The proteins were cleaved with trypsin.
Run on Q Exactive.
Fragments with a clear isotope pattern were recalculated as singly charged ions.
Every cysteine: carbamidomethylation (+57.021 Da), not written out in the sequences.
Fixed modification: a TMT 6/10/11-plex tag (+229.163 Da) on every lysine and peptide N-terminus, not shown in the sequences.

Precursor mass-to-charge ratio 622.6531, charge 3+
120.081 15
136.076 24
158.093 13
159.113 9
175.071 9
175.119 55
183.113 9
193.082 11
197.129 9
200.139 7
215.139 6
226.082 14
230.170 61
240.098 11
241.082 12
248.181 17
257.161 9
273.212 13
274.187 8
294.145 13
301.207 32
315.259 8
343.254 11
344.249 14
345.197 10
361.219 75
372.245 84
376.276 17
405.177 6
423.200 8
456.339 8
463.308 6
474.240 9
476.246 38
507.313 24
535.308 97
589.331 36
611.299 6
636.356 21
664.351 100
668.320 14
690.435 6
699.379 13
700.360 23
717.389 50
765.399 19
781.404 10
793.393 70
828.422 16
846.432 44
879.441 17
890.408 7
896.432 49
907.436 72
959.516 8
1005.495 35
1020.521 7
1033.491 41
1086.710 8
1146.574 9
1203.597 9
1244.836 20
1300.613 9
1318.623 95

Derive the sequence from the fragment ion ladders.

A neutral mass of 1864.937 Da follows from the precursor at m/z 622.6531 with charge 3+.

In the y series, reading runs from the C-terminus and begins at water plus a proton (19.018):
y1 175.119: +156.101 = R
y2 274.187: +99.068 = V
y3 361.219: +87.032 = S
y4 476.246: +115.027 = D
y5 589.331: +113.085 = L/I
y6 717.389: +128.058 = Q
y7 846.432: +129.043 = E
y8 959.516: +113.084 = L/I
Delta mass, final y ion to intact peptide (MH+): 906.43 = a gap of unknown composition

With a proton (1.007) as the starting point, the b ladder from the N-terminus reads:
b1 301.207: +300.200 = A with the terminal +229.16
b2 372.245: +71.038 = A
b3 535.308: +163.063 = Y
b4 664.351: +129.043 = E
b5 793.393: +129.042 = E
b6 907.436: +114.043 = N
b7 1020.521: +113.085 = L/I

Result: AAYEENLEQLDSVR, 1864.937 Da (calculated). Caveat: nothing in these steps tells L from I.

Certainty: confident
What each peak is:
- b4, 664.351
- b3, 535.308
- b2, 372.245
- y3, 361.219
- b6, 907.436
- b5, 793.393
- whole tag, 230.170
- y1, 175.119
- y6, 717.389
- y7, 846.432
- y4, 476.246
- y5, 589.331
- b1, 301.207
- Y immonium, 136.076
- a3, 507.313
- y6-NH3, 700.360
- a4, 636.356
- a5, 765.399
- a6, 879.441
- y7-H2O, 828.422
- a2, 344.249
- y6-H2O, 699.379
- a1, 273.212
- y1-NH3, 158.093
- y2-NH3, 257.161
- y2, 274.187
- y8, 959.516
- b7, 1020.521
- b6-NH3, 890.408